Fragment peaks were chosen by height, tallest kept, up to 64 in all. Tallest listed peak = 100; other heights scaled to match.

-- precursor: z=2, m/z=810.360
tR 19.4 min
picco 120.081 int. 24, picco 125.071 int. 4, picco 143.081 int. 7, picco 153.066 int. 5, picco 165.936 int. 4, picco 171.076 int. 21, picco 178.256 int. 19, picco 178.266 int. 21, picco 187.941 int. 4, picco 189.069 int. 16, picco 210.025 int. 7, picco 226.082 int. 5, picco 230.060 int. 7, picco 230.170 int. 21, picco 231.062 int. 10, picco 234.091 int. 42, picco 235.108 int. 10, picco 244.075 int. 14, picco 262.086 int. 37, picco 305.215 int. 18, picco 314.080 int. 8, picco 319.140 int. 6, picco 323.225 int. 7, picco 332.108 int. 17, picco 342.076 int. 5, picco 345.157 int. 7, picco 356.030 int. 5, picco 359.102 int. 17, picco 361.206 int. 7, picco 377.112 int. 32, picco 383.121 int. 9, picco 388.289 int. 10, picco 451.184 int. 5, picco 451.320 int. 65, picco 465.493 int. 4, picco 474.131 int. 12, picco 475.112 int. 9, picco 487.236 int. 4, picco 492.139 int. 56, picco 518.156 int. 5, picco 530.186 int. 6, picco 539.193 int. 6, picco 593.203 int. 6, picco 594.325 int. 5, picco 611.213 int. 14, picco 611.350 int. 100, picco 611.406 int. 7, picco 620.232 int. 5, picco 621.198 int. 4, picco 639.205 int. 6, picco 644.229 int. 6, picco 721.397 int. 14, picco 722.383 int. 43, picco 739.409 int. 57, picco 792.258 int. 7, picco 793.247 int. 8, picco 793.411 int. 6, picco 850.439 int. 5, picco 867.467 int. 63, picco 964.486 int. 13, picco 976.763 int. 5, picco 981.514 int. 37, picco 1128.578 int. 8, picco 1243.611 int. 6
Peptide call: C(cam)TDDFNGAQC(cam)K(tmtpro), firm
Mods: carbamidomethylation on C1, carbamidomethylation on C10 and a TMTpro tag on K11
Cleavages seen: 8 of 10
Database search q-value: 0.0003
Species: Mus musculus
Observed mass: 1618.705 Da
Order not shown by the fragments: C1-T2, G7-A8
Ions assigned: 120.081 (imm. F), 231.062 (int. DD), 234.091 (a2), 244.075 (b2-H2O), 262.086 (b2), 305.215 (whole tag), 319.140 (int. FNG), 332.108 (int. TDD), 359.102 (b3-H2O), 377.112 (b3), 451.320 (y1), 474.131 (b4-H2O), 492.139 (b4), 594.325 (y2-NH3), 611.213 (a5), 611.350 (y2), 621.198 (b5-H2O), 639.205 (b5), 721.397 (y3-H2O), 722.383 (y3-NH3), 739.409 (y3), 792.258 (b7-H2O), 793.247 (b7-NH3), 850.439 (y5-NH3), 867.467 (y5), 964.486 (y6-NH3), 981.514 (y6), 1128.578 (y7), 1243.611 (y8)

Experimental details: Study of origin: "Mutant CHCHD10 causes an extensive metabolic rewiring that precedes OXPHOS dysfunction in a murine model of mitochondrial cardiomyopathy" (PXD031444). Taxon: Mus musculus. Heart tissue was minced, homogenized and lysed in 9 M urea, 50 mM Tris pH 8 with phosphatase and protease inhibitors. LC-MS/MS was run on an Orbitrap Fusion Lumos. Recorded for this sample: material: heart. The sample was digested using trypsin. Which instrument and fragmentation? Orbitrap Fusion Lumos and HCD.